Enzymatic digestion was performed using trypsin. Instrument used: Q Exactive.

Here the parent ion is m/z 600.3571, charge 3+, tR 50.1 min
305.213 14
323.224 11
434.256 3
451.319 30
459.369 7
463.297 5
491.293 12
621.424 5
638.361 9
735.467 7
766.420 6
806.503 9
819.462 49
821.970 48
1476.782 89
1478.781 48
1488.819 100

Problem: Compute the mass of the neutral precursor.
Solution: 1798.049 Da; that is (m/z − 1.00728) times 3.

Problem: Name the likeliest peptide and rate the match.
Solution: (+304.21)-WFQARANGLK(+304.21), very strong, 99%

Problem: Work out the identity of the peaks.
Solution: {"y1": 451.32, "cleaved tag": 305.21, "b1": 491.29, "b2": 638.36, "y5": 806.50, "y4": 735.47, "b3": 766.42, "y3": 621.42, "a1": 463.30}